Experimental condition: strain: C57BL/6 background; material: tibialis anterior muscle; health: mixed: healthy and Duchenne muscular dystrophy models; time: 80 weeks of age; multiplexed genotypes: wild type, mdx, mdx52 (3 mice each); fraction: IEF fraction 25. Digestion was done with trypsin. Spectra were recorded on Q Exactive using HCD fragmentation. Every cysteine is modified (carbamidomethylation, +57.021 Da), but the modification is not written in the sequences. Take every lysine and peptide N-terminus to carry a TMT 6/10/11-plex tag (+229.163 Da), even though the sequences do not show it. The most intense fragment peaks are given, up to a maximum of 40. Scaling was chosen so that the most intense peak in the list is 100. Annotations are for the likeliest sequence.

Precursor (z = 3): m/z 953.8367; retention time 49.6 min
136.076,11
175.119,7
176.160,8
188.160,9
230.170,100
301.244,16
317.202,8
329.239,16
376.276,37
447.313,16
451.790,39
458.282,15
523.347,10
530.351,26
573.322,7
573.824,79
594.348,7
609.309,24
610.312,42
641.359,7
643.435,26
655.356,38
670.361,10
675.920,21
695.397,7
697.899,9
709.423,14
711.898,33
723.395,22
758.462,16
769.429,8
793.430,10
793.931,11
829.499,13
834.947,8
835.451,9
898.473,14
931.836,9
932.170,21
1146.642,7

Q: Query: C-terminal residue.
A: Lysine, i.e. K.

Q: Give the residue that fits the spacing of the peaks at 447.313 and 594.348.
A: With a residue mass of 147.035, methionine (M) with oxidation matches the gap of 147.035.

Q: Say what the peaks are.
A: 136.076 imm(Y), 230.170 tag ion, 317.202 b1, 376.276 y1, 447.313 y2, 451.790 b4 2+, 530.351 y3-CH4SO, 573.824 b6 2+, 594.348 y3, 643.435 y4-CH4SO, 655.356 b7 2+, 711.898 b8 2+, 758.462 y5-CH4SO, 793.430 b9 2+, 793.931 b9 2+ M+1, 829.499 y6-CH4SO, 1146.642 b6

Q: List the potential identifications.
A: SKLDEDYLYM[+15.9949]AYADIM[+15.9949]AK
P(correct): 90%